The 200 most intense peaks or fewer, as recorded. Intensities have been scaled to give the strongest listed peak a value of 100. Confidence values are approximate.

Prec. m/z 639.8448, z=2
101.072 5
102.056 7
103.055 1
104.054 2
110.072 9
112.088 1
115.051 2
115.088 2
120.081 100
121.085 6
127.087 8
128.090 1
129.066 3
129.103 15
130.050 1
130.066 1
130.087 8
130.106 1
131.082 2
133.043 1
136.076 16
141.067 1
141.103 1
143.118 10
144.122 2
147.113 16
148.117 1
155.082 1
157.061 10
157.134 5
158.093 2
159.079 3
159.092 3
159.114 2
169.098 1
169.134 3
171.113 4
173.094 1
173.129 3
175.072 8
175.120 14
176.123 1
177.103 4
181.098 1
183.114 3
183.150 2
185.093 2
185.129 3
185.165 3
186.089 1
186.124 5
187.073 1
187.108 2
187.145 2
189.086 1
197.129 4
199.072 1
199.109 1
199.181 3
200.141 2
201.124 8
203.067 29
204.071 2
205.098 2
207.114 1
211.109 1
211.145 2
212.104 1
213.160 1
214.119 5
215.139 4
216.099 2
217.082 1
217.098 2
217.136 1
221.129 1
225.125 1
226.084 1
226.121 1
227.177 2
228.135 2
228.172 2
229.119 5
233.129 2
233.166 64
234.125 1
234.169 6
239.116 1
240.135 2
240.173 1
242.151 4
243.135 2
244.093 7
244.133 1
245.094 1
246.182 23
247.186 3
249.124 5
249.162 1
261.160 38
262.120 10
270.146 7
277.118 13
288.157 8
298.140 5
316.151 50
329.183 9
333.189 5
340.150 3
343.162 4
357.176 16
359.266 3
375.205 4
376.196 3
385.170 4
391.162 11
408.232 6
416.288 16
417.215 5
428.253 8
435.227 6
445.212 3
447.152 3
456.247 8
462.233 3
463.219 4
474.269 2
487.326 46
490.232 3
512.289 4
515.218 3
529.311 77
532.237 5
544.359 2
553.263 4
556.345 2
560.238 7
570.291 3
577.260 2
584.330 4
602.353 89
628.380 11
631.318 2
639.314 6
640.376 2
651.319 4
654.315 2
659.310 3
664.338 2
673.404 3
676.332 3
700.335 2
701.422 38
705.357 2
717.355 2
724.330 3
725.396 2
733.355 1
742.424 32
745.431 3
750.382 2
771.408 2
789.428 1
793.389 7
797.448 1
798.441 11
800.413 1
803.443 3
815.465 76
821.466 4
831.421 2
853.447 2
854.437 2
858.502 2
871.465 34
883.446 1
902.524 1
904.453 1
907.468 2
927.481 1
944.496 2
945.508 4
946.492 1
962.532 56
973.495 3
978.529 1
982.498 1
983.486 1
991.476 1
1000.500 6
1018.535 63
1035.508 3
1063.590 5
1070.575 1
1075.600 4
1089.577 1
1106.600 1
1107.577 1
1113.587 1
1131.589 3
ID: FLFENVPVGTR (prob. 0.99)
Mods: none
Monoisotopic mass: 1277.6768 Da
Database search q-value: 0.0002
Precursor neutral mass: 1277.675 Da
Stretches of unproven order: F1-L2, P7-V8, G9-T10
Peak labels:
* 102.056 = Imm-E
* 112.088 = Imm-R-NH3
* 120.081 = Imm-F
* 121.085 = Imm-F iso1
* 158.093 = y1-NH3
* 175.120 = y1
* 176.123 = y1 iso1
* 233.166 = a2
* 234.169 = a2 iso1
* 261.160 = b2
* 333.189 = y3
* 343.162 = internal-ENV
* 391.162 = internal-FEN
* 408.232 = b3
* 490.232 = internal-FENV
* 512.289 = y5-NH3
* 529.311 = y5
* 628.380 = y6
* 651.319 = b5
* 725.396 = y7-NH3
* 733.355 = b6-NH3
* 742.424 = y7
* 750.382 = b6
* 854.437 = y8-NH3
* 871.465 = y8
* 1018.535 = y9

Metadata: The sample is from Enterobacter cloacae. The sample: strain: ATCC 23355; material: cell lysate; extract: streptavidin enrichment of click-labelled proteins. Proteins were subjected to digestion with trypsin. Which instrument? Q Exactive Plus. Processing: isotope clusters collapsed and converted to charge 1; other peaks left as measured.